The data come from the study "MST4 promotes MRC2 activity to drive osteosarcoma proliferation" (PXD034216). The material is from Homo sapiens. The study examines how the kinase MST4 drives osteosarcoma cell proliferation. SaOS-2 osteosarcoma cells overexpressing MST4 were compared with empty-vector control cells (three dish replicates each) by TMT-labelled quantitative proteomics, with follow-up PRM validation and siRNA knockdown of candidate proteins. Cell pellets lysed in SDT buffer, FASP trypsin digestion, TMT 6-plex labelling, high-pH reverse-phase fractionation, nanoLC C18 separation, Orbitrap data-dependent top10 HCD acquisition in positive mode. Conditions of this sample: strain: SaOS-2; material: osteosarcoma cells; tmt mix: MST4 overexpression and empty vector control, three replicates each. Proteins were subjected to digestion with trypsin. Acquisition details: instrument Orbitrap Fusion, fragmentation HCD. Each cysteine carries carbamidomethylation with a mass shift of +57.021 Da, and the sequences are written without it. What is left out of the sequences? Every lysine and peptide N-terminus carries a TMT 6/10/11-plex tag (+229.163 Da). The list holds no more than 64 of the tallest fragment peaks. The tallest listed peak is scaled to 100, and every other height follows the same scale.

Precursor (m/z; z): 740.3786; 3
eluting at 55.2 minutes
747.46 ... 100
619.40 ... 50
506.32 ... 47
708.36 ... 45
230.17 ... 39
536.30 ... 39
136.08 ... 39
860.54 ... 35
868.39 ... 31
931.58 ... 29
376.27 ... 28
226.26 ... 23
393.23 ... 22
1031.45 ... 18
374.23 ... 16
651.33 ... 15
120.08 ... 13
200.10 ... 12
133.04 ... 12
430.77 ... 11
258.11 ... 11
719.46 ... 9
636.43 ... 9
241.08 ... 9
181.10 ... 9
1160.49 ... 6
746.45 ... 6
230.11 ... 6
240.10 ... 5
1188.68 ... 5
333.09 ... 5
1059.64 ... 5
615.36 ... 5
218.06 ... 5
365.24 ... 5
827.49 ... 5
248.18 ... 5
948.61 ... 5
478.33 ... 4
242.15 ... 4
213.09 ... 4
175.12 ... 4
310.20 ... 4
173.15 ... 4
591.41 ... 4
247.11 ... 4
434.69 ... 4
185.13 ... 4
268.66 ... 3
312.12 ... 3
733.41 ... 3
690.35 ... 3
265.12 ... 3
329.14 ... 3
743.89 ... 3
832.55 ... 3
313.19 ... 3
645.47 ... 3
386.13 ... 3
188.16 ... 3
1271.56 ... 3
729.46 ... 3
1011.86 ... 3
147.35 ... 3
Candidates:
- YILQLAQEYCGDCK [firm]
Modified residues: only the fixed ones; Elemental formula: C92[13C]8H157N21[15N]2O29S2; Theoretical neutral mass: 2218.1168 Da; Precursor error: -1.3 ppm; Matched intensity: 80%; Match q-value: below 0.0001; From protein: E3 ubiquitin-protein ligase UBR4 (UBR4, Q5T4S7); Measured neutral mass: 2218.114 Da
Peak assignments: 133.04 immonium C(cam), 136.08 immonium Y, 185.13 internal LA, 200.10 internal AQ, 218.06 internal CG, 230.11 internal QE-CO, 230.17 cleaved tag, 240.10 internal QE-H2O, 242.15 internal LQ, 258.11 internal QE, 268.66 y2++, 313.19 internal QLA, 329.14 internal AQE, 333.09 internal CGD, 365.24 a1+, 376.27 y1+, 393.23 b1+, 434.69 y5++, 478.33 a2+, 506.32 b2+, 536.30 y2+, 591.41 a3+, 619.40 b3+, 651.33 y3+, 690.35 y4-H2O+, 708.36 y4+, 719.46 a4+, 747.46 b4+, 832.55 a5+, 860.54 b5+, 868.39 y5+, 931.58 b6+, 1031.45 y6+, 1059.64 b7+, 1160.49 y7+, 1188.68 b8+